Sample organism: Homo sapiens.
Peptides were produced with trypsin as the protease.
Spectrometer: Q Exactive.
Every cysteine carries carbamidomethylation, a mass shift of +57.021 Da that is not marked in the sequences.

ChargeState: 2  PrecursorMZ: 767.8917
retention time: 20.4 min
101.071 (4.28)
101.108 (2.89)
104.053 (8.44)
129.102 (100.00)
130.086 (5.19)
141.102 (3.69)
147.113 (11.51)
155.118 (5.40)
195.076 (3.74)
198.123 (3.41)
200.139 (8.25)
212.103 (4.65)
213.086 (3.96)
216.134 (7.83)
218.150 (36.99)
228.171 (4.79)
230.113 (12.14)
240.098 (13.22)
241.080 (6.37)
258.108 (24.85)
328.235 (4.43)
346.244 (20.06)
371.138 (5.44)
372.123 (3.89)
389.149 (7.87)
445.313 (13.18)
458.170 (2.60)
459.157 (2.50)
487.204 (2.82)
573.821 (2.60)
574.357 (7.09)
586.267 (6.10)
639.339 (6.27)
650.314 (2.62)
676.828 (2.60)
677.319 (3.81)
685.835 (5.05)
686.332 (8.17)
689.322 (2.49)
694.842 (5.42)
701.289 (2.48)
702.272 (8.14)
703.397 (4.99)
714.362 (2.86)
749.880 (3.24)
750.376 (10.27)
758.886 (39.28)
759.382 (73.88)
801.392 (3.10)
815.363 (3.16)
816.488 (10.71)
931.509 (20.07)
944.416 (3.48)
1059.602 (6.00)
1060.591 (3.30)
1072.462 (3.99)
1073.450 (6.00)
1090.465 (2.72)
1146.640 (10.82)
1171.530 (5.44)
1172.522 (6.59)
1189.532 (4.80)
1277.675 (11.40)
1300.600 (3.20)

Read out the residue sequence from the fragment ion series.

The precursor has m/z 767.8917 and charge 2+, which gives a neutral mass of 1533.769 Da.

y ions: C-terminus first, starting mass water plus a proton (19.018):
y1 147.113: +128.095 = K
y2 218.150: +71.037 = A
y3 346.244: +128.094 = K
y4 445.313: +99.069 = V
y5 574.357: +129.044 = E
y6 703.397: +129.040 = E
y7 816.488: +113.091 = L/I
y8 931.509: +115.021 = D
y9 1059.602: +128.093 = K
y10 1146.640: +87.038 = S
y11 1277.675: +131.035 = M
Intact peptide (MH+) less the final y ion: 257.10 = possibly A + W, or C(+57.02) + P, or E + Q (order not shown)

For the b series, read from the N-terminus and start from a proton (1.007):
b2 258.108: +257.101 = possibly A + W, or C(+57.02) + P, or E + Q (order not shown)
b3 389.149: +131.041 = M
b ion 1090.465: +701.316 = a stretch that the mass alone does not identify
b ion 1189.532: +99.067 = V
MH+ - H2O - last b ion: 327.23 = a stretch that the mass alone does not identify

Putting the steps together: [257.101]MSKDLEEVKAK. This is not a full sequence. Leu and Ile weigh the same, so both are written L.

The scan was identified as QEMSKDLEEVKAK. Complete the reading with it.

QE weighs 257.101, for the gap of 257.101.
Its calculated mass is 1533.771 Da, and the precursor gives 1533.769.

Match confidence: 99%
Fragment matches:
101.071	a1
101.108	imm(K)
104.053	imm(M)
129.102	y1-H2O
130.086	y1-NH3
147.113	y1
198.123	internal-SK-H2O
200.139	y2-H2O
216.134	internal-SK
218.150	y2
228.171	internal-VK
230.113	a2
240.098	b2-H2O
241.080	b2-NH3
258.108	b2
328.235	y3-H2O
346.244	y3
371.138	b3-H2O
372.123	b3-NH3
389.149	b3
445.313	y4
458.170	b4-H2O
459.157	b4-NH3
487.204	internal-DLEE
573.821	y10++
574.357	y5
586.267	b5-H2O
639.339	y11++
650.314	b11-H2O++
685.835	b12-H2O++
686.332	b12-NH3++
694.842	b12++
701.289	b6-H2O
702.272	b6-NH3
703.397	y6
758.886	p-H2O++
759.382	p-NH3++
815.363	b7-NH3
816.488	y7
931.509	y8
1059.602	y9
1072.462	b9-H2O
1073.450	b9-NH3
1090.465	b9
1146.640	y10
1171.530	b10-H2O
1172.522	b10-NH3
1189.532	b10
1277.675	y11
1300.600	b11-NH3